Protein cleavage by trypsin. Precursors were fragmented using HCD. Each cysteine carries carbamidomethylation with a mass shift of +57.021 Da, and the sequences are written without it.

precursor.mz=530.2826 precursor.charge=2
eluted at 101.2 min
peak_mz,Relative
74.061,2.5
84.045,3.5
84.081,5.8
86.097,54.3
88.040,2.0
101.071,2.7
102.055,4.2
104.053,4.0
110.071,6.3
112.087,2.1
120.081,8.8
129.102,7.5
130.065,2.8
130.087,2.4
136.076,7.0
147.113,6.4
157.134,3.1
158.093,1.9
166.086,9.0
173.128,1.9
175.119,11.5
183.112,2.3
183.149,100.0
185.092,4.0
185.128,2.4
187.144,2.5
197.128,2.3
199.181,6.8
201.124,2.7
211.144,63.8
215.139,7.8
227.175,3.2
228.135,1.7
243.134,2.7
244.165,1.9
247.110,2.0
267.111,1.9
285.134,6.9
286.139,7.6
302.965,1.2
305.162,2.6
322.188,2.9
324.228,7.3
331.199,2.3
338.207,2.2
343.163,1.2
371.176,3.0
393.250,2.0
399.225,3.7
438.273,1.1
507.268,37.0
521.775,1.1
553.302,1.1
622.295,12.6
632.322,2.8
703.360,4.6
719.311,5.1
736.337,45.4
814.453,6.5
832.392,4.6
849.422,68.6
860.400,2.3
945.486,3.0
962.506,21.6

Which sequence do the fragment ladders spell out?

Precursor m/z 530.2826 at 2+ works out to 1058.551 Da neutral mass.

Stepping through the y ions from the C-terminus, beginning from water plus a proton (19.018):
y1 175.119: +156.101 = R
y2 322.188: +147.069 = F
y4 507.268: +185.080 = a mass that would fit A + N, or G + Q
y5 622.295: +115.027 = D
y6 736.337: +114.042 = N
y7 849.422: +113.085 = L/I
y8 962.506: +113.084 = L/I
Beyond the last y ion, up to the whole peptide (MH+): 97.05 = P

Starting from a proton (1.007), the b series reads from the N-terminus:
b2 211.144: +210.137 = a mass that would fit L/I + P
b3 324.228: +113.084 = L/I
b4 438.273: +114.045 = N
b5 553.302: +115.029 = D

Reading, N- to C-terminus: PLLND[185.080]FR (unresolved stretches are given as masses). L is written for L/I.

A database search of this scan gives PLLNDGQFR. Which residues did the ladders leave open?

185.080 Da is GQ, whose residues add up to 185.080.
Whole peptide: calculated 1058.551 Da, measured 1058.551.

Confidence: secure
Peaks accounted for:
mz,ion
84.045,Imm-Q-17
86.097,Imm-L/I
88.040,Imm-D
101.071,Imm-Q
112.087,Imm-R-17
120.081,Imm-F
158.093,y1-17
175.119,y1
183.149,a2
199.181,int(LL-28)
211.144,b2
227.175,int(LL)
228.135,int(LN)
305.162,y2-17
322.188,y2
324.228,b3
343.163,int(LND)
438.273,b4
507.268,y4
521.775,parent-17^2
553.302,b5
622.295,y5
719.311,y6-17
736.337,y6
832.392,y7-17
849.422,y7
945.486,y8-17
962.506,y8